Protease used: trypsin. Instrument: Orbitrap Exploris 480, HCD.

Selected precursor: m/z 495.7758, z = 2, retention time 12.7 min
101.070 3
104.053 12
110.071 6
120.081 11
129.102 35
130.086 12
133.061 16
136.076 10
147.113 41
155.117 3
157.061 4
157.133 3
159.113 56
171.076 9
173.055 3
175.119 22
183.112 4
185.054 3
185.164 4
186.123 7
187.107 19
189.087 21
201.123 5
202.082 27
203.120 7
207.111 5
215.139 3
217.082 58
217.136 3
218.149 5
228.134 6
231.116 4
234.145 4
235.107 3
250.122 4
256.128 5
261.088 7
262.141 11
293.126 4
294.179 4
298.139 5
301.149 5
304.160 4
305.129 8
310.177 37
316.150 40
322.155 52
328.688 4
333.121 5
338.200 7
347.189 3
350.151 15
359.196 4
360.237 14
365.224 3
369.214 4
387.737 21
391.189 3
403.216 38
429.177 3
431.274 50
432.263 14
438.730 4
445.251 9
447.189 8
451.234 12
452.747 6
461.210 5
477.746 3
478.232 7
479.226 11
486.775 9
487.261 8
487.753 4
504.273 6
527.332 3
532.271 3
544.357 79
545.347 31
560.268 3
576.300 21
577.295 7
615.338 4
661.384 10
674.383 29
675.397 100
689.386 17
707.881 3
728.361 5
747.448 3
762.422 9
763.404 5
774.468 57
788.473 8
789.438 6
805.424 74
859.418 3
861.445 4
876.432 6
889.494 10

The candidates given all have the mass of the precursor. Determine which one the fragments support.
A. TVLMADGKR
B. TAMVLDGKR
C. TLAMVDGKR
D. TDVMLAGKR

Pick D, TDVMLAGKR. The matched b and y ions number 5 for A, 4 for B, 5 for C and 13 for D.

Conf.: 0.99
Fragment ions: 104.05 M immonium; 175.12 y1; 189.09 a2; 217.08 b2; 298.14 b3-H2O; 316.15 b3; 338.20 y6(2+); 360.24 y3; 387.74 y7(2+); 429.18 b4-H2O; 431.27 y4; 445.25 y8(2+); 447.19 b4; 487.26 precursor-NH3(2+); 527.33 y5-NH3; 544.36 y5; 675.40 y6; 774.47 y7; 889.49 y8